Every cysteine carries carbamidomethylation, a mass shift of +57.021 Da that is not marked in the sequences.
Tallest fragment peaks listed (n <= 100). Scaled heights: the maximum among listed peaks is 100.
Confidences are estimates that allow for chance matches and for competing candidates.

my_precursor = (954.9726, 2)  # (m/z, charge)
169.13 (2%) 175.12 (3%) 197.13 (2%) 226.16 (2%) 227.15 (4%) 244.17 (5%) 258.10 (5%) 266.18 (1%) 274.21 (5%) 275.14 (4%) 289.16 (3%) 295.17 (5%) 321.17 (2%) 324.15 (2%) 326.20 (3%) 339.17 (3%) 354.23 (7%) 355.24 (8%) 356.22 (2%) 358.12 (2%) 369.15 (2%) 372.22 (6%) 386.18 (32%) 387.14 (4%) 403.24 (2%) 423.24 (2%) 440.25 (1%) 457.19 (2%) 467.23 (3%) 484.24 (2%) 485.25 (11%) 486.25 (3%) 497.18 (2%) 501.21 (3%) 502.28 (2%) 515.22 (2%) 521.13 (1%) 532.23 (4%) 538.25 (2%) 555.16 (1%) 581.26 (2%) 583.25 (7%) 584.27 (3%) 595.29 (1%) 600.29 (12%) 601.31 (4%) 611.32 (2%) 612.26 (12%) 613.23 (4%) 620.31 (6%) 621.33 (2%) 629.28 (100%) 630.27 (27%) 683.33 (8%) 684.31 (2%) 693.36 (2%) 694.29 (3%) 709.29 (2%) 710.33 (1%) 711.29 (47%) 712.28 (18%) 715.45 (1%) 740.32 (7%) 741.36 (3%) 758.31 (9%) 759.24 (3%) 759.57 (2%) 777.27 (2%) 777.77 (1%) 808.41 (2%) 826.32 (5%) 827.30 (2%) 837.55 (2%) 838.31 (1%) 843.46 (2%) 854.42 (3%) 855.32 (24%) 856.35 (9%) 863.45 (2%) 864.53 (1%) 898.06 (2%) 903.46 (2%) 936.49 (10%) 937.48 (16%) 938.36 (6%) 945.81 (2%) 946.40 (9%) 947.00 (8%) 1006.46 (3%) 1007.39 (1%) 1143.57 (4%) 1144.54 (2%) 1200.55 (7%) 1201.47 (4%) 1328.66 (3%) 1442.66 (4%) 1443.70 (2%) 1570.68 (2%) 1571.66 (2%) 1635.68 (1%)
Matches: {"NSHQNKGHYQNVVEVR": "99%"}
Modified residues: none; Molecular formula: C80H125N29O26; Calculated monoisotopic mass: 1907.9351 Da; Mass error: -2.3 ppm; Intensity explained: 18%; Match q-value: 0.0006; Precursor neutral mass: 1907.931 Da; Stretches of unproven order: N1-S2, Y9-E14
Matched peaks:
y1: 175.12
y2: 274.21
y8: 1006.46
y9: 1143.57
y10: 1200.55
y11: 1328.66
y12: 1442.66
y14(2+): 854.42
b3: 339.17
b4: 467.23
y3-NH3: 386.18
y4-H2O: 484.24
y4-NH3: 485.25
y5-H2O: 583.25
y3-NH3+i: 387.14
y4-NH3+i: 486.25
y8+i: 1007.39
y9+i: 1144.54
y10+i: 1201.47
y12+i: 1443.70

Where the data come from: Species sampled: Homo sapiens. Recorded for this sample: material: cervical cytology cells (ThinPrep liquid-based sample); method: Orbitrap Fusion Lumos, DDA. Peptides were produced with trypsin as the protease. MS2 resolution: low (0.5 m/z tolerance).